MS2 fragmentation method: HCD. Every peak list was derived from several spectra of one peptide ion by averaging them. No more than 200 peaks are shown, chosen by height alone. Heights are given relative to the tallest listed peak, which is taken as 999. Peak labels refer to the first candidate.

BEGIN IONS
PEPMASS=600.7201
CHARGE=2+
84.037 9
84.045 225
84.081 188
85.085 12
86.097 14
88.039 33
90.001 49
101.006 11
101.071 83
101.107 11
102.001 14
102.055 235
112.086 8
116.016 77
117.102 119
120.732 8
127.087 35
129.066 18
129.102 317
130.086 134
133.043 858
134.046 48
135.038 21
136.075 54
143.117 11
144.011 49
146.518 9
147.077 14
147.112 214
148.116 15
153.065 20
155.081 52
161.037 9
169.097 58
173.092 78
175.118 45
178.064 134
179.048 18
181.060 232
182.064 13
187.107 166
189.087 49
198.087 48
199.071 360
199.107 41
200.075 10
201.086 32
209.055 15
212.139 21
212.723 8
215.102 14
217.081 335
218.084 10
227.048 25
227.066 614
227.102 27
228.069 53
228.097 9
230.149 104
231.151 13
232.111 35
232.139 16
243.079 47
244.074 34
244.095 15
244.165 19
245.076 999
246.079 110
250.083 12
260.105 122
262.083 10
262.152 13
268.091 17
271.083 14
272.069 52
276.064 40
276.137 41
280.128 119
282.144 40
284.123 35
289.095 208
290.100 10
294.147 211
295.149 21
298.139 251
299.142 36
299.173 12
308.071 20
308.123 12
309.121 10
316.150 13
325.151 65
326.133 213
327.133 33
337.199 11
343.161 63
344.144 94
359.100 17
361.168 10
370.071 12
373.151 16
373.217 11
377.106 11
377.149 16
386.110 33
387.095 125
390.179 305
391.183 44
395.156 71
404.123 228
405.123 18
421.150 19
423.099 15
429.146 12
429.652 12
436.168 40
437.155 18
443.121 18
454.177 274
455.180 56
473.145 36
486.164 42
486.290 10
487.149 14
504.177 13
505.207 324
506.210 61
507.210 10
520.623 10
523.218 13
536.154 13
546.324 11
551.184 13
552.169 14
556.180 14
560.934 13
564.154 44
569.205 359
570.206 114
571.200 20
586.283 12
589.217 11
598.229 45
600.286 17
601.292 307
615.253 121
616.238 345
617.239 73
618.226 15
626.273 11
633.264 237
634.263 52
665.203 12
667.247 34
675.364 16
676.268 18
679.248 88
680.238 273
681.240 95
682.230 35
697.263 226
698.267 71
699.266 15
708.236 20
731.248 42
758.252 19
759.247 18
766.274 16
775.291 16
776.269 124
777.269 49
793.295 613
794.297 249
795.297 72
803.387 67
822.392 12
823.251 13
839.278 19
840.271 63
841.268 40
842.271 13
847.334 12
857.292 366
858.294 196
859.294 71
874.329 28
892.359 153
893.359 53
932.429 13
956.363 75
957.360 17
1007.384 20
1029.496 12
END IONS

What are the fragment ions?
ion	m/z
b2	245.076
imm. C(cam)	133.043
b2-H2O	227.066
y6-CH4SO	793.295
y6	857.292
y4	569.205
a2	217.081
y4-CH4SO	505.207
y1-H2O	129.102
y3-CH4SO	390.179
y3	454.177
y5-NH3	680.238
y6-CH4SO isotope	794.297
y5-CH4SO	633.264
a1	102.055
internal C[+57.0215]QD	404.123
y5	697.263
imm. E-H2O	84.045
y1	147.112
b3-H2O	326.133
y2	294.147
y6 isotope	858.294
imm. K-NH3	84.081
y7-CH4SO	892.359
y1-NH3	130.086
y4 isotope	570.206
b2 isotope	246.079
y2-CH4SO	230.149
y5-NH3 isotope	681.240
b3	344.144
y5-H2O	679.248
imm. Q	101.071
y7	956.363
y6-CH4SO 2nd isotope	795.297
y6 2nd isotope	859.294
y5 isotope	698.267
y6-NH3	840.271
y4-CH4SO isotope	506.210
y3 isotope	455.180
y7-CH4SO isotope	893.359
b2-H2O isotope	228.069
y5-CH4SO isotope	634.263
imm. C(cam) isotope	134.046
y3-CH4SO isotope	391.183
internal C[+57.0215]QDC[+57.0215]	564.154
b4-H2O	486.164
y2-H2O	276.137
y3-H2O	436.168
y6-NH3 isotope	841.268
b3-H2O isotope	327.133
imm. D	88.039
y2 isotope	295.149
y4 2nd isotope	571.200
y8-CH4SO	1007.384
y6-H2O	839.278
y3-NH3	437.155
internal C[+57.0215]QD isotope	405.123
y7 isotope	957.360
internal DC[+57.0215]M[+15.9949]	423.099
y5 2nd isotope	699.266
y1 isotope	148.116
y2-CH4SO isotope	231.151
a3	316.150
b4	504.177
y6-NH3 2nd isotope	842.271
y6 2+ isotope	429.652
imm. K-NH3 isotope	85.085
y6 2+	429.146
imm. K	101.107
a2 isotope	218.084
y4-CH4SO 2nd isotope	507.210

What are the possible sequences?
EDVC[+57.0215]QDC[+57.0215]M[+15.9949]K, 0.99

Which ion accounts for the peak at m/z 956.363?
m/z: 956.363 | Ion: y7 | Description: the last 7 residues (VCQDCMK), charge 1+

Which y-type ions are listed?
y1, y2, y3, y4, y5, y6 and y7.

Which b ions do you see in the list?
b2, b3 and b4.

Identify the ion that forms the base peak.
At m/z 245.076 the ion is b2, which denotes the first 2 residues (ED), charge 1+.